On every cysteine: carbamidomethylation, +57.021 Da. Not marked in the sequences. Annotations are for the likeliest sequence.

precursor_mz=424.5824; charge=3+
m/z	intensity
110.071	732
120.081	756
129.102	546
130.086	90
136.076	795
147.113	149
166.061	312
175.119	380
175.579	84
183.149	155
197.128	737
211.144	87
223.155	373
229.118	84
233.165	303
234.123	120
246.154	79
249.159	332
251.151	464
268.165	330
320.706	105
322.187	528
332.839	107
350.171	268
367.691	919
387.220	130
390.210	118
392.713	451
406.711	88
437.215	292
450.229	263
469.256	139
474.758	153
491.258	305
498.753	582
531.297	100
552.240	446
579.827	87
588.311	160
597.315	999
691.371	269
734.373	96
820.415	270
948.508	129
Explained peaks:
175.119,y1 +R
390.210,y3 +NT
491.258,y4 +T
691.371,y6 +SL
820.415,y7 +E
948.508,y8 +K
474.758,y8²⁺
531.297,y9²⁺ +L
579.827,y10²⁺ +P
211.144,b2 +IP
183.149,a2
Candidate peptides:
* IPLKESLTNTR (90%)
Molecular formula: C55H98N16O18
Calculated mass: 1270.7245 Da
Precursor mass error: +0.7 ppm
Explained intensity: 15%
Cleavages seen: 8 of 10
Protein: Tastin (Troap, B7ZNG4)
Position in protein: 292-302
Measured neutral mass: 1270.725 Da

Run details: The sample is from Mus musculus. The sample: strain: mHippoE-2; material: hippocampal cell line lysate; extract: RNA pulldown, streptavidin-agarose, biotin elution. Enzyme: trypsin. Acquisition was done on Q Exactive HF.